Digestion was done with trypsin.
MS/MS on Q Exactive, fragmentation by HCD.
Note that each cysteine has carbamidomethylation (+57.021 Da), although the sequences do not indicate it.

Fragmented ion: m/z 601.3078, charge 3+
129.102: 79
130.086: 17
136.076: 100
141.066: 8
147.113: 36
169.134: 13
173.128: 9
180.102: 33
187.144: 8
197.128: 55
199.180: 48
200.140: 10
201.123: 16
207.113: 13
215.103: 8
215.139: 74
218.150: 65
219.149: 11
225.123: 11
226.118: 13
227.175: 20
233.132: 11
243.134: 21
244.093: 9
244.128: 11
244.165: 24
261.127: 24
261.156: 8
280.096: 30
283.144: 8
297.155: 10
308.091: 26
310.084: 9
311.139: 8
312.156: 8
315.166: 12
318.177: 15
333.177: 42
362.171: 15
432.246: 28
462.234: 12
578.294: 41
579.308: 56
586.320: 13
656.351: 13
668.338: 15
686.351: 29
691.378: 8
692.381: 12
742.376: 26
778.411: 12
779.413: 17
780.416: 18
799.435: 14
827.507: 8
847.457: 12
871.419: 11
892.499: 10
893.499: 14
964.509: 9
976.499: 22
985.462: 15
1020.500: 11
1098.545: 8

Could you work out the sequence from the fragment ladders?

The precursor m/z of 601.3078 at charge 3+ translates to a neutral mass of 1800.902 Da.

y ions read from the C-terminal end; the starting point is water plus a proton (19.018):
y1 147.113: +128.095 = K
y2 218.150: +71.037 = A
y3 333.177: +115.027 = D
y4 432.246: +99.069 = V
y5 579.308: +147.062 = F
y6 742.376: +163.068 = Y
y7 871.419: +129.043 = E
y8 985.462: +114.043 = N
y9 1098.545: +113.083 = L/I
Difference between MH+ and the last y ion: 703.36 = a gap of unknown composition

The steps fix <gap 703.36>LNEYFVDAK, where a mass stands for residues that they leave open. I and L are not distinguished.

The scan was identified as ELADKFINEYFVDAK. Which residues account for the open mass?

- ELADKF: calculated 703.354, observed 703.36
Calculated mass 1800.893 Da; observed 1800.902 Da.

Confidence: 99%
Annotation: 129.10 = y1-H2O; 130.09 = y1-NH3; 136.08 = imm Y; 147.11 = y1; 200.14 = y2-H2O; 201.12 = y2-NH3; 215.10 = VD internal; 215.14 = a2; 218.15 = y2; 225.12 = b2-H2O; 243.13 = b2; 244.09 = NE internal; 244.13 = DK internal; 283.14 = YF-CO internal; 311.14 = YF internal; 315.17 = y3-H2O; 333.18 = y3; 362.17 = FVD internal; 432.25 = y4; 462.23 = ADKF internal; 579.31 = y5; 686.35 = b6-H2O; 742.38 = y6; 799.44 = b7-H2O; 871.42 = y7; 985.46 = y8; 1098.55 = y9